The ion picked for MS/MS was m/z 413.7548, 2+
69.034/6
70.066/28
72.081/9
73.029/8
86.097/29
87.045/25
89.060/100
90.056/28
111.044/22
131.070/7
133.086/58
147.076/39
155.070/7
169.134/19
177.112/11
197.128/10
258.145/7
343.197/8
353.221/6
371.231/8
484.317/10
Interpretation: ISLGLPVGA
Posterior probability: 0.99
Alternative assignments: nothing close
Calculated mass: 825.4960 Da; Error: -1.2 ppm; Share of listed intensity explained: 39%; Bonds covered: 4 of 8; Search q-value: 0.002; Protein: Large ribosomal subunit protein uL14A (RPL23A, P0CX41); Precursor neutral mass: 825.495 Da; Peptide ends: one end was not made by the enzyme
Peak identities:
69.034/6 n/a
70.066/28 Imm-P
72.081/9 Imm-V
73.029/8 n/a
86.097/29 Imm-L/I
87.045/25 n/a
89.060/100 n/a
90.056/28 y1+
111.044/22 n/a
131.070/7 n/a
133.086/58 n/a
147.076/39 y2+
155.070/7 n/a
169.134/19 n/a
177.112/11 n/a
197.128/10 n/a
258.145/7 int SLG
343.197/8 y4+
353.221/6 b4-H2O+
371.231/8 b4+
484.317/10 b5+

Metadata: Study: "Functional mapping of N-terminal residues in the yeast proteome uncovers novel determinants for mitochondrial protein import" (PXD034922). Organism(s): Saccharomyces cerevisiae. Conditions of this sample: strain: BY4741; material: cells; genotype: ARD1-protein A tagged; treatment: bait Ard1p (NatA); extract: IgG affinity purification of translating ribosomes (sel-TRAP). The peptides come from proteins digested with trypsin. Recorded with HCD fragmentation (instrument: Q Exactive).